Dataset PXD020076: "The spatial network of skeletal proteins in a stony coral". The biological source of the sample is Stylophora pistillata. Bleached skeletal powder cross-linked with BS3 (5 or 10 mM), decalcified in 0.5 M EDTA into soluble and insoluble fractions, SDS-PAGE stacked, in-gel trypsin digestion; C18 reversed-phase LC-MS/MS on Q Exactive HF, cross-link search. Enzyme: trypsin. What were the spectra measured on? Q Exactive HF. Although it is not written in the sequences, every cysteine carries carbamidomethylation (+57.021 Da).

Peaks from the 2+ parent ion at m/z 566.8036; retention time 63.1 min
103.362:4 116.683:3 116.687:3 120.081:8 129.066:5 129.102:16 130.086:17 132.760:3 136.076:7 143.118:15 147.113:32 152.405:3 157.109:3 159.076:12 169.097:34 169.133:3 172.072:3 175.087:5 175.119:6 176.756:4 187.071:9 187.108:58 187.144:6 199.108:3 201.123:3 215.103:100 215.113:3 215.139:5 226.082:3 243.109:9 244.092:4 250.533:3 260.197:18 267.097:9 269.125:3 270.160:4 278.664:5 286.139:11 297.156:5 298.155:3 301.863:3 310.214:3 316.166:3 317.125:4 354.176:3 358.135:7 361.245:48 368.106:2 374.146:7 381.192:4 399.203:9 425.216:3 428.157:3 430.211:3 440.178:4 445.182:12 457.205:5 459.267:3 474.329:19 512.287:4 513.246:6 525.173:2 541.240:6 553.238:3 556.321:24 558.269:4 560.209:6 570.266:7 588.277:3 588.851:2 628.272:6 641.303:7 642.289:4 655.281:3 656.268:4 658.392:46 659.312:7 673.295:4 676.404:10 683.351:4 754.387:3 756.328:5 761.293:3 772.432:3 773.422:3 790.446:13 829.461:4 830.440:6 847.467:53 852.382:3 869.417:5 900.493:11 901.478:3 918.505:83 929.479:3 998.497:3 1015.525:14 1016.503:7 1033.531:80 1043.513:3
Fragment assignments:
ion	m/z
y1 +K	147.113
y2 +I	260.197
y3 +T	361.245
y4 +I	474.329
y5 +W[Oxidation]	676.404
y6 +N	790.446
y7 +G	847.467
y8 +A	918.505
y9 +D	1033.531
b2 +VD	215.103
b3 +A	286.139
b5 +GN	457.205
y1-H2O	129.102
y1-NH3	130.086
y5-H2O	658.392
y6-H2O	772.432
y6-NH3	773.422
y7-H2O	829.461
y7-NH3	830.440
y8-H2O	900.493
y8-NH3	901.478
y9-H2O	1015.525
y9-NH3	1016.503
b5-NH3	440.178
a2	187.108
AG internal	129.066
DA-CO internal	159.076
GN internal	172.072
DA internal	187.071
IT-CO internal	187.144
IT internal	215.139
AGN internal	243.109
DAG internal	244.092
W[Oxidation]I internal	316.166
NW[Oxidation] internal	317.125
DAGN internal	358.135
GNW[Oxidation] internal	374.146
NW[Oxidation]I internal	430.211
AGNW[Oxidation] internal	445.182
ID: VDAGNW[Oxidation]ITIK
Confidence in the match: 0.90
Elemental formula: C51H81N13O16
Calculated mass: 1131.5924 Da
Mass error: +0.2 ppm
Cleavages seen: 9 of 9
From protein: Contactin-associated protein-like 2 (Cntnap2, A0A2B4SVV2)
Protein's organism: Stylophora pistillata
Observed mass: 1131.593 Da
Residues the ladder does not order: none